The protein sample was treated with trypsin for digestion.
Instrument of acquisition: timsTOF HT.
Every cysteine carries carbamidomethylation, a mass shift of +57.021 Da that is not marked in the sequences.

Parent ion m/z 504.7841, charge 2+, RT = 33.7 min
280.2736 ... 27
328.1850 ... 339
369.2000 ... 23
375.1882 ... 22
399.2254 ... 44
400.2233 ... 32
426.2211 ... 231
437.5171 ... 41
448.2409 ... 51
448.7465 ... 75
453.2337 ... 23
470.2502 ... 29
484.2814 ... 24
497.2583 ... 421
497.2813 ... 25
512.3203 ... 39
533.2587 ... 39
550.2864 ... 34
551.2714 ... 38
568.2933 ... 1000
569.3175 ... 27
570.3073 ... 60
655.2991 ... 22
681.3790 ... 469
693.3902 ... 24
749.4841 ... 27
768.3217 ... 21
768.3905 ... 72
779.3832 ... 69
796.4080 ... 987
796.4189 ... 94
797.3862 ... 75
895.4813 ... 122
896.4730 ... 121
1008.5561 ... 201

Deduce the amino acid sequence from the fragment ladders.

The precursor is at m/z 504.7841, its charge is 2+, and its neutral mass is 1007.554 Da.

Series: y; read from: C-terminus; start: water plus a proton (19.018):
y? 369.2000: +350.1822 = residues left unassigned
y? 426.2211: +57.0211 = G
y? 497.2583: +71.0372 = A
y? 568.2933: +71.0350 = A
y? 681.3790: +113.0857 = L/I
y? 796.4080: +115.0290 = D
y? 895.4813: +99.0733 = V
Going from the last y ion to the whole peptide (MH+): 113.08 = L/I

Partial sequence: LVDLAAG<350.1822>. Any L could be I.

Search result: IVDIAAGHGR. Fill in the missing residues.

The gap of 350.1822 is HGR, calculated 350.181.
Whole peptide: calculated 1007.551 Da, measured 1007.554.

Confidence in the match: near certain
Peak identities: 328.1850: b3, 369.2000: y3, 399.2254: internal VDIA, 426.2211: y4, 448.2409: y9++, 497.2583: y5, 551.2714: y6-NH3, 568.2933: y6, 681.3790: y7, 779.3832: y8-NH3, 796.4080: y8, 895.4813: y9, 1008.5561: precursor